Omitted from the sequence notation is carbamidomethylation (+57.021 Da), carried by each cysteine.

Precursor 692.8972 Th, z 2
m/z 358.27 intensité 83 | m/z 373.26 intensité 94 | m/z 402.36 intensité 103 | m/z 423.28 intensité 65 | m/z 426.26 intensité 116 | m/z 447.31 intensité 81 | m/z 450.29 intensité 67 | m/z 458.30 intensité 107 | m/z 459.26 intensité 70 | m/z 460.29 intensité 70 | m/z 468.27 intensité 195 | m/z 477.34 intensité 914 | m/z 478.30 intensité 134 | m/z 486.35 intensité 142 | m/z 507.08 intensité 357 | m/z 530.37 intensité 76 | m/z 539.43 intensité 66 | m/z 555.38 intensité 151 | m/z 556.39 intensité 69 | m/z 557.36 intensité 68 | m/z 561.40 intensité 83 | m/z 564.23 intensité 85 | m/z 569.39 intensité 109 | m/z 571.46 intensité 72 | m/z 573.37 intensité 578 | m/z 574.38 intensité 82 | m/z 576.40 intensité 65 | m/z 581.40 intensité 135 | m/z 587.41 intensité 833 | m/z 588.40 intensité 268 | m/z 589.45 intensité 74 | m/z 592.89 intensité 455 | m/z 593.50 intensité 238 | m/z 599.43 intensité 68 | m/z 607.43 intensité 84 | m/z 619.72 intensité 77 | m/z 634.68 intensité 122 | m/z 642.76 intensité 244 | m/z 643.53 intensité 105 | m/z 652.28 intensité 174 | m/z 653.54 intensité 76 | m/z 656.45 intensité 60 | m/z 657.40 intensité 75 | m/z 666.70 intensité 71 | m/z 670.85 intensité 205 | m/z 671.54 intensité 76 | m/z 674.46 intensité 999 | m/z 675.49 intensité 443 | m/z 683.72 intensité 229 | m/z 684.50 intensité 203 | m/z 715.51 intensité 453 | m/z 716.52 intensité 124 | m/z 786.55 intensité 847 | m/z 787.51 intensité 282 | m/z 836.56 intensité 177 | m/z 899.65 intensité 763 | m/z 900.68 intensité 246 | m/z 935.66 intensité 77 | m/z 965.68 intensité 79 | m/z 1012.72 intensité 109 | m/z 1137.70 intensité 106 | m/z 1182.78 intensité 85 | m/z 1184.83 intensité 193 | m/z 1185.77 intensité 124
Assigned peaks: 786.55 is y8 | 587.41 is y6 | 899.65 is y9 | 592.89 is y12++ | 715.51 is y7 | 507.08 is y10++ | 787.51 is y8 M+1 | 588.40 is y6 M+1 | 900.68 is y9 M+1 | 642.76 is y13++ | 468.27 is b5-H2O | 1184.83 is y12 | 486.35 is b5 | 581.40 is b6-H2O | 1185.77 is y12 M+1 | 716.52 is y7 M+1 | 569.39 is y6-H2O | 1012.72 is y10 | 458.30 is a5 | 402.36 is y4 | 373.26 is b4 | 1182.78 is a13 | 358.27 is y7++ | 965.68 is b10-H2O | 530.37 is y5 | 571.46 is a6 | 599.43 is b6 | 450.29 is y9++
Match: TVGDIIAKGQGIGR
Probability: 0.99
Lower-ranked matches: none found
Modified residues: none | Monoisotopic mass: 1383.7834 Da | Precursor error: -2.6 ppm | Backbone bonds with an ion: 9 of 13 | From protein: Pyruvate kinase (pyk, P80885) | Position in protein: 471-484 | Taxon: Bacillus subtilis | Termini: one end was not made by the enzyme | Residues the ladder does not order: G3-D4, G11-R14

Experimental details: The sample was obtained from Bacillus subtilis subsp. subtilis str. 168. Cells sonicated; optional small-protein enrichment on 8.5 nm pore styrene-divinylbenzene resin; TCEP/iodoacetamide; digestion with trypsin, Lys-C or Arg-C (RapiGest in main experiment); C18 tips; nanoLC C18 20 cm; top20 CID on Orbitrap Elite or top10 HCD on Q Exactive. The peptides come from proteins digested with trypsin. Fragmentation | CID. The fragment scans are low resolution (about ±0.5 m/z).